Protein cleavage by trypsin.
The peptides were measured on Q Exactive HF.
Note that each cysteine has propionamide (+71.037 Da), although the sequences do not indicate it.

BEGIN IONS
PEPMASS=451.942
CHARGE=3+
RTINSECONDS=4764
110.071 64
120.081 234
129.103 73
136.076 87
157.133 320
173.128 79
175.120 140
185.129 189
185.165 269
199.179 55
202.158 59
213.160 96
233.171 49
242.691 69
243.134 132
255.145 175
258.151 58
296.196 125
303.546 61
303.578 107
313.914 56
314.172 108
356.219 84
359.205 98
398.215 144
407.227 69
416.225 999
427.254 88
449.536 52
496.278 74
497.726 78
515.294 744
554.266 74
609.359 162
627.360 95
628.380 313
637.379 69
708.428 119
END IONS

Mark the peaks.
y1 +R	175.12
y3 +SP	359.21
y4 +G	416.23
y5 +V	515.29
y5++	258.15
y6 +L	628.38
b2 +AL	185.13
b3 +E	314.17
b4 +L	427.25
y2-NH3	255.15
y4-H2O	398.22
b6-H2O	609.36
b7-H2O	708.43
a2	157.13
internal-LV-CO	185.17
internal-LV	213.16
internal-LE	243.13
internal-LEL	356.22

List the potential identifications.
ALELVTVLVGSPR, very strong, 99%

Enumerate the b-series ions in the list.
b2, b3 and b4.